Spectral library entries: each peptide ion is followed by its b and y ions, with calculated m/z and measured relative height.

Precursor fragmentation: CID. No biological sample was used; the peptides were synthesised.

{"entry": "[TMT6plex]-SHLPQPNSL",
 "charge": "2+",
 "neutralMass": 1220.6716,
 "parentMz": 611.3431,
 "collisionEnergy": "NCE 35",
 "MZ": [792.46,567.35,430.23,655.34,502.28,545.80,396.73,454.26,558.29,768.43,445.26,664.40,317.20,333.18,905.48],
 "i": [100,88,65,53,37,37,14,12,7,6,5,2,1,1,1],
 "assignment": ["b5","b3","y4","y6","b7(2+)","b8(2+)","b5(2+)","b2","y5","y7","b6(2+)","b4","b1","y3","y8"]}

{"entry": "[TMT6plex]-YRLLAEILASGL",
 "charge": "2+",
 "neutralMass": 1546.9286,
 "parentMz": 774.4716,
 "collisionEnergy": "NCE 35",
 "MZ": [636.90,601.38,680.41,544.84,708.92,488.29,975.58,1088.67,1201.75,846.54,1272.79,662.42,702.40,460.28,573.36,276.16,347.19],
 "i": [100,49,48,39,38,30,16,16,11,8,7,5,4,3,2,1,1],
 "assignment": ["b9(2+)","b8(2+)","b10(2+)","b7(2+)","b11(2+)","b6(2+)","b6","b7","b8","b5","b9","b3","y7","y5","y6","y3","y4"]}

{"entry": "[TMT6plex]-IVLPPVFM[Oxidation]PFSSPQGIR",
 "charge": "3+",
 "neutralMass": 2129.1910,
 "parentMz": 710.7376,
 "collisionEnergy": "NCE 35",
 "MZ": [988.52,848.58,494.76,641.82,1142.68,568.28,555.41,570.34,657.37,995.65,744.40,691.35,652.46,442.32,343.25,788.40,345.22,891.47,473.28,739.88,749.51,844.95,1135.56,1282.62,329.19,372.70,446.24],
 "i": [100,54,36,29,29,26,25,21,19,16,15,14,9,8,6,5,4,4,3,2,2,2,2,2,1,1,1],
 "assignment": ["y9","b6","y9(2+)","y11(2+)","b8","y10(2+)","b3","y5","y6","b7","y7","y12(2+)","b4","b2","b1","y14(2+)","y3","y8","y4","y13(2+)","b5","y15(2+)","y10","y11","y6(2+)","y7(2+)","y8(2+)"]}

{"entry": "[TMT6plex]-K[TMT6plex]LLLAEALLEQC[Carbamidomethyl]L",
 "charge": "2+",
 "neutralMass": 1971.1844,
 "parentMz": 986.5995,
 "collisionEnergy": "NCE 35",
 "MZ": [777.01,841.04,599.40,655.94,712.49,1423.97,1310.88,921.05,563.88,1553.01,1197.80,1126.76,926.68,813.60,997.72,587.43,1681.07,775.40,292.13,420.19,662.32,700.51,846.44,549.23,1046.52,1159.60,975.48,1272.69],
 "i": [100,94,77,72,59,39,37,36,27,25,24,22,21,19,11,7,7,6,5,5,5,5,4,3,3,2,1,1],
 "assignment": ["b10(2+)","b11(2+)","b7(2+)","b8(2+)","b9(2+)","b9","b8","b12(2+)","b6(2+)","b10","b7","b6","b4","b3","b5","b1","b11","y6","y2","y3","y5","b2","y7","y4","y9","y10","y8","y11"]}

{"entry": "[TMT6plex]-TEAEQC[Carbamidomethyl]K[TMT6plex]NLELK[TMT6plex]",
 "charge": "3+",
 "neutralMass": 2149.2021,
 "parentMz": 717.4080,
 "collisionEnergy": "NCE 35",
 "MZ": [831.43,845.53,489.36,745.94,660.34,766.91,376.28,910.50,618.40,653.35,460.26,681.91,887.97,601.90,710.37,810.46,731.49,531.30,331.22,788.40,948.43,1202.79,1305.69,1532.81,1661.86,1362.82,1619.92,1820.00],
 "i": [100,57,55,40,39,36,35,33,31,31,27,26,26,22,22,18,16,14,10,10,7,3,2,2,2,1,1,1],
 "assignment": ["b10(2+)","y5","y2","y8(2+)","b4","b9(2+)","y1","y11(2+)","y3","b7(2+)","b2","y7(2+)","b11(2+)","y6(2+)","b8(2+)","y9(2+)","y4","b3","b1","b5","b6","y6","b7","b9","b10","y7","y9","y11"]}

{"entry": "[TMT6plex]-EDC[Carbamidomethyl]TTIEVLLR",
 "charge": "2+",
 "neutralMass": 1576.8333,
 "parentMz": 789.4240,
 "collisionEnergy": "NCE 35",
 "MZ": [474.24,1078.49,1104.61,500.36,629.40,359.21,735.32,836.37,949.45,1177.56,1219.64,1290.64],
 "i": [100,100,100,50,50,25,25,25,25,25,25,25],
 "assignment": ["b2","b7","y9","y4","y5","b1","b4","b5","b6","b8","y10","b9"]}

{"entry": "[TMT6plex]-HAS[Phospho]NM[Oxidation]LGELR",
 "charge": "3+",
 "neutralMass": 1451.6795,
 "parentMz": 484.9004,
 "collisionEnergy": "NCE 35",
 "MZ": [433.68,288.20,474.27,587.35,583.25,424.72,438.27,367.23,360.16,639.79,518.73,417.25,175.12,490.22,734.39,543.74,294.18,719.31,219.64,303.14,508.22,848.43,866.34,184.12,605.26],
 "i": [100,92,87,69,42,26,17,16,12,12,11,10,9,7,6,4,3,3,2,2,2,2,2,1,1],
 "assignment": ["b5(2+)","y2","y4","y5","b8(2+)","y7(2+)","b2","b1","b4(2+)","b9(2+)","b7(2+)","y3","y1","b6(2+)","y6","y9(2+)","y5(2+)","b4","b2(2+)","b3(2+)","y8(2+)","y7","b5","b1(2+)","b3"]}

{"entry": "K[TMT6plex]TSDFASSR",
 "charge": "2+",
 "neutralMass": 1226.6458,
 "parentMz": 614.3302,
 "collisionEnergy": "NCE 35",
 "MZ": [567.29,661.37,879.48,1053.54,808.44,966.51,459.31,546.34,769.35,420.22,262.15,349.18,385.18,404.72,440.24,483.76,527.27,682.32],
 "i": [100,90,11,6,5,5,3,3,3,2,1,1,1,1,1,1,1,1],
 "assignment": ["y5","b4","b6","b8","b5","b7","b2","b3","y7","y4","y2","y3","y7(2+)","b5(2+)","b6(2+)","b7(2+)","b8(2+)","y6"]}

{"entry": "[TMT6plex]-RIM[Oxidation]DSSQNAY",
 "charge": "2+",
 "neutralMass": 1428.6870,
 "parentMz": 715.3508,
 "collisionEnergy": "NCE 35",
 "MZ": [624.81,589.30,761.42,669.28,532.27,646.39,1063.54,386.27,582.25,499.36,784.31,935.48,848.45,253.12,367.16,468.24,495.22,1044.43,1177.58,1248.62,424.73,931.35],
 "i": [100,55,51,20,12,8,7,6,6,5,4,4,3,2,2,2,2,2,2,2,1,1],
 "assignment": ["b9(2+)","b8(2+)","b4","y6","b7(2+)","b3","b7","b1","y5","b2","y7","b6","b5","y2","y3","b6(2+)","y4","y9","b8","b9","b5(2+)","y8"]}

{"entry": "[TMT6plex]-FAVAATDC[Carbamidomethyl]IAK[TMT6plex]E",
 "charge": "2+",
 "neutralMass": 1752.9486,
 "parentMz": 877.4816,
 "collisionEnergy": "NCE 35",
 "MZ": [803.96,689.42,849.47,1207.62,448.28,547.34,905.49,618.38,1065.52,1136.58,377.24,576.36,790.47,1377.72,1306.69,964.50,505.32,1249.64,1178.61,568.79,604.31,653.85],
 "i": [100,72,64,58,53,51,48,47,38,34,27,24,22,20,18,16,12,10,9,2,1,1],
 "assignment": ["b11(2+)","b5","y5","y9","b2","b3","b7","b4","b8","y8","b1","y3","b6","y11","y10","y6","y2","b10","b9","y8(2+)","y9(2+)","y10(2+)"]}

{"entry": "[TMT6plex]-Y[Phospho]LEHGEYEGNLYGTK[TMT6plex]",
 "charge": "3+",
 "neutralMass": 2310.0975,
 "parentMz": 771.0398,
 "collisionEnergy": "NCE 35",
 "MZ": [807.86,751.31,697.41,534.34,665.78,889.39,601.26,519.73,981.56,694.29,810.49,798.90,917.90,852.39,426.70,376.28,477.32,924.54,1038.45,1110.60,455.21,715.33,909.41,730.37,1273.66,473.20,637.33,968.42,1201.51,586.28,701.86,919.96,1330.56,1387.58,1402.71],
 "i": [100,62,61,53,47,43,23,21,19,16,14,13,13,11,9,8,8,7,7,6,5,5,5,3,3,2,2,2,2,1,1,1,1,1,1],
 "assignment": ["b11(2+)","b10(2+)","y4","y3","b8(2+)","b12(2+)","b7(2+)","b6(2+)","y7","b9(2+)","y5","y12(2+)","b13(2+)","b4","b4(2+)","y1","y2","y6","b6","y8","b5(2+)","b3","b5","y11(2+)","y9","b1","y9(2+)","b14(2+)","b7","b2","y10(2+)","y14(2+)","b8","b9","y10"]}

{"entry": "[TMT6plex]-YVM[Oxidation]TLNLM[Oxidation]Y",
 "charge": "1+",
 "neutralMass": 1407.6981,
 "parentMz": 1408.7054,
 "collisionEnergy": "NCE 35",
 "MZ": [1080.60,1227.63,1016.48,967.51,853.47,740.39,492.30,639.34,917.41,556.24,770.38],
 "i": [100,84,54,48,37,13,9,9,2,1,1],
 "assignment": ["b7","b8","y8","b6","b5","b4","b2","b3","y7","y4","y6"]}

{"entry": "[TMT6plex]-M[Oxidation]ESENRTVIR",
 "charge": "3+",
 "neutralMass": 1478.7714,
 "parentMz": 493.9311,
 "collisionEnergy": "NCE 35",
 "MZ": [379.74,487.77,653.34,444.26,596.80,722.32],
 "i": [100,30,30,20,20,20],
 "assignment": ["y6(2+)","y8(2+)","b9(2+)","y7(2+)","b8(2+)","b4"]}